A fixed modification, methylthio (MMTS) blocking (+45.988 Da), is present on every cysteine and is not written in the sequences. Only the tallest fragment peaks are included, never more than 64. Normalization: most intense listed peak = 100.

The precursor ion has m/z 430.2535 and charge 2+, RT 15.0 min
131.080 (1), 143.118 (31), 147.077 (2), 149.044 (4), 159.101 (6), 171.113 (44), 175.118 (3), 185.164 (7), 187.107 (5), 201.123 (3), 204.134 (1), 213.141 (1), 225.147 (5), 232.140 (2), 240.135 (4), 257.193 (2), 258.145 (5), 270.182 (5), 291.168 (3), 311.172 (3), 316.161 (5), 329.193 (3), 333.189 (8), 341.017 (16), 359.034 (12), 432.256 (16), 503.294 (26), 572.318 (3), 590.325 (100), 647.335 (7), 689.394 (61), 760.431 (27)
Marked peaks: 590.325 y6+ | 689.394 y7+ | 171.113 b2+ | 143.118 a2+ | 760.431 y8+ | 503.294 y5+ | 432.256 y4+ | 333.189 y3+ | 258.145 internal-AVS | 187.107 internal-VS | 270.182 b3+ | 316.161 y3-NH3+ | 240.135 internal-AVS-H2O | 201.123 internal-VT | 572.318 y6-H2O+ | 175.118 y1+ | 232.140 y2+
Peptide: VAVSAVTGR
Confidence: confident, 99%
Also possible: none
Molecular formula: C36H66N12O12
Matched intensity: 83%
Bonds covered: 8 of 8
Source protein: Vitellogenin (EOD39_13742, A0A662YPA3)
Measured neutral mass: 858.492 Da
Order not fixed by the main ion series: none

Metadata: The biological source of the sample is Acipenser baerii. Proteolysis: trypsin. These spectra were measured on Orbitrap Exploris 480.